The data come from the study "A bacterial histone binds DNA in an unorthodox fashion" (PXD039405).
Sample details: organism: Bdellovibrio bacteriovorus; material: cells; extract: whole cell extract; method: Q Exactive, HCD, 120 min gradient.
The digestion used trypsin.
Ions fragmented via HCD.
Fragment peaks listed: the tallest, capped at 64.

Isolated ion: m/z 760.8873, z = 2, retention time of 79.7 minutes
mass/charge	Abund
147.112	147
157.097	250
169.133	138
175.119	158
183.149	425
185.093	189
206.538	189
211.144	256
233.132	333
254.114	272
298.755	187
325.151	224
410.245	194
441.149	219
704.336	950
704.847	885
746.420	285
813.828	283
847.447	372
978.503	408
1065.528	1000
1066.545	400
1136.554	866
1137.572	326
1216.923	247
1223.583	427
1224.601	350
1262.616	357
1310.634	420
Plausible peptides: {"LPSSASMVNATESVK": 0.80, "LPSSASMTNATEAIK": 0.10}
Explained peaks (best match): 147.112 y1 | 157.097 internal PS-CO | 183.149 a2 | 185.093 internal PS | 211.144 b2 | 704.336 y14²⁺ | 847.447 y8 | 978.503 y9 | 1065.528 y10 | 1136.554 y11 | 1223.583 y12 | 1310.634 y13